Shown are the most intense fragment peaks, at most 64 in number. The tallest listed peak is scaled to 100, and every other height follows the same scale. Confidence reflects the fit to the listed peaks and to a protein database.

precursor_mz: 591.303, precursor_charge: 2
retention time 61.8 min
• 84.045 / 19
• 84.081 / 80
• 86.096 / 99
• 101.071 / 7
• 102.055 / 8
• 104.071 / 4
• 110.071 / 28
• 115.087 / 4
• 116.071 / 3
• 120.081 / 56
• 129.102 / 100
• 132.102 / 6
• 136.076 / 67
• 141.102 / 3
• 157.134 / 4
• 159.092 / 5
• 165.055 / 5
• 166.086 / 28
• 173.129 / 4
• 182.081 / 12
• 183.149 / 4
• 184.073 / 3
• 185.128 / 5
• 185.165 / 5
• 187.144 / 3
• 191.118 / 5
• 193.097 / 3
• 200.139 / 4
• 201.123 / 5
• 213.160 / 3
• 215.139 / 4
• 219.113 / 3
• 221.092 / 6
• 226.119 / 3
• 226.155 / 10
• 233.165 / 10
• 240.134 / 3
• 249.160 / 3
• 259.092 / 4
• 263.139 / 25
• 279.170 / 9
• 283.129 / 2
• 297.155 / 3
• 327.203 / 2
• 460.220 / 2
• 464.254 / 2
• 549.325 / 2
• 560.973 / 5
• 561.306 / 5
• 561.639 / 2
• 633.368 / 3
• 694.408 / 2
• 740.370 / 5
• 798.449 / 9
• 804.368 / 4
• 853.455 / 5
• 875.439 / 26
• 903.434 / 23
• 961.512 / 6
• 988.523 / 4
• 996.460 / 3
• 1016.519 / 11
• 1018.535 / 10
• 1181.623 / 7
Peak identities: 166.086 is y1 +F, 279.170 is y2 +I, 798.449 is y6, 961.512 is y7 +Y, 1018.535 is y8 +G, 221.092 is b2 +YG, 804.368 is b6, 903.434 is b7 +V, 1016.519 is b8 +I, 193.097 is a2, 875.439 is a7, 988.523 is a8, 173.129 is int. TV-28, 185.165 is int. VI-28, 201.123 is int. TV, 213.160 is int. VI, 86.096 is L/I immonium, 120.081 is F immonium, 136.076 is Y immonium
Matches:
1) YGYYRTVIF (very high, 99%)
Calculated mass: 1180.5917 Da
Share of listed intensity explained: 47%
Bond coverage: 6 of 8
Source protein: Glucose-6-phosphate exchanger SLC37A4 (SLC37A4, O43826)
Position in protein: 6-14
Residues whose order the peaks leave open: Y4-T6

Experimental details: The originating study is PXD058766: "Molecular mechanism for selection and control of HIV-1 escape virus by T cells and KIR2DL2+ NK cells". Organisms in this study: Homo sapiens and Human immunodeficiency virus 1. The sample: strain: CD4.221-C*12:02; material: B lymphoblastoid cells; treatment: HIV-1 NL4-3 PolV472A infection; genotype: virus Pol V472A mutant; time: 3 days post infection; extract: HLA class I peptides (W6/32 immunoprecipitation); fraction: even fraction pool. Digestion protocol: none (no protease). Recorded on Q Exactive HF.